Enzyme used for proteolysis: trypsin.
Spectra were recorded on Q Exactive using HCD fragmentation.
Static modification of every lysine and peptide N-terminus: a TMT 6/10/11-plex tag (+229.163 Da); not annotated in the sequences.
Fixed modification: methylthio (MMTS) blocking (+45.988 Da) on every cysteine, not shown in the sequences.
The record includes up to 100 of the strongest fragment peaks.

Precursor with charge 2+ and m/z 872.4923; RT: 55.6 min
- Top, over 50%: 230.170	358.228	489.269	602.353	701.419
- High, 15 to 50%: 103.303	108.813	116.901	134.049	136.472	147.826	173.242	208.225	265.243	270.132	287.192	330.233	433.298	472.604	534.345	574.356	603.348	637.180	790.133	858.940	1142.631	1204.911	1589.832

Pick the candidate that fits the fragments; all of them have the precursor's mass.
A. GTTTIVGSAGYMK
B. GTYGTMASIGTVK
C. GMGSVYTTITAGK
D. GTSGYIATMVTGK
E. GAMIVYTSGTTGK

E fits best.

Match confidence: confident
Identified fragments:
b3	489.269
whole tag	230.170
b4	602.353
b2	358.228
b5	701.419
y9	1142.631
b1	287.192
y2	433.298
y3	534.345
a4	574.356
a2	330.233